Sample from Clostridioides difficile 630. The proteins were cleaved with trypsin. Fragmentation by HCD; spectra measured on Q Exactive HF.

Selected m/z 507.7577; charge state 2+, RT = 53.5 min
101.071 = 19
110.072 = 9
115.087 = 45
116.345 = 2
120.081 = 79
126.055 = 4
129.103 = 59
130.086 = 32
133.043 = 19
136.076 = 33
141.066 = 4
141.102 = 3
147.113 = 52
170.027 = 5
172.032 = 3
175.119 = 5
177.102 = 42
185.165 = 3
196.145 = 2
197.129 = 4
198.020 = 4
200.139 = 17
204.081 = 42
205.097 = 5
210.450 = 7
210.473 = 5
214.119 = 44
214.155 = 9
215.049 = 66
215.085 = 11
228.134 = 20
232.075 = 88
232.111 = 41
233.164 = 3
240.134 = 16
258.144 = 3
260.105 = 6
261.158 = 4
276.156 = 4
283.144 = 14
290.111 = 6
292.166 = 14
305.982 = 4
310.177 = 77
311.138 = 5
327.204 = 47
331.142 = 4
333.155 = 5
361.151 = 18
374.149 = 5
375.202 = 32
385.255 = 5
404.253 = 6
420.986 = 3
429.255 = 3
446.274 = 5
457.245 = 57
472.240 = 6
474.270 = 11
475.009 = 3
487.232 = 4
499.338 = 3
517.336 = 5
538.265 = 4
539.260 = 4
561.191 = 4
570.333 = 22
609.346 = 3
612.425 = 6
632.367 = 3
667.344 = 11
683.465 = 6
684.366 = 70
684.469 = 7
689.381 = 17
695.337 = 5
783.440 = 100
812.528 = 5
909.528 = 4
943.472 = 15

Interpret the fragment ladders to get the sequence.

Charge 2+ and m/z 507.7577 put the neutral mass of the precursor at 1013.501 Da.

From a start of water plus a proton (19.018), the y ions read from the C-terminal end:
y1 147.113: +128.095 = K
y2 310.177: +163.064 = Y
y3 457.245: +147.068 = F
y4 570.333: +113.088 = L/I
y5 684.366: +114.033 = N
y6 783.440: +99.074 = V
y7 943.472: +160.032 = C(+57.02)
What remains between the final y ion and the whole peptide (MH+)? 71.04 = A

b ladder, read from the N-terminal end, beginning with a proton (1.007):
b2 232.075: +231.068 = a gap consistent with A + C(+57.02)
b3 331.142: +99.067 = V

AC[Carbamidomethyl]VNLFYK, calculated mass 1013.500 Da, is the peptide that was matched. Caveat: nothing in these steps tells L from I.

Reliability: 99%
Fragment matches:
ion	m/z
y1	147.113
y2	310.177
y3	457.245
y4	570.333
y5	684.366
y6	783.440
y7	943.472
y7++	472.240
b2	232.075
b3	331.142
y1-H2O	129.103
y1-NH3	130.086
y2-H2O	292.166
y5-NH3	667.344
a2	204.081
internal-NL-CO	200.139
internal-VN	214.119
internal-NL	228.134
internal-C[Carbamidomethyl]V-CO	232.111
internal-LF-CO	233.164
internal-C[Carbamidomethyl]V	260.105
internal-LF	261.158
internal-FY-CO	283.144
internal-FY	311.138
internal-VNL	327.204
internal-C[Carbamidomethyl]VN	374.149
internal-NLF	375.202
internal-VNLF	474.270
internal-C[Carbamidomethyl]VNL	487.232
internal-NLFY	538.265
imm. F	120.081
imm. C(cam)	133.043
imm. Y	136.076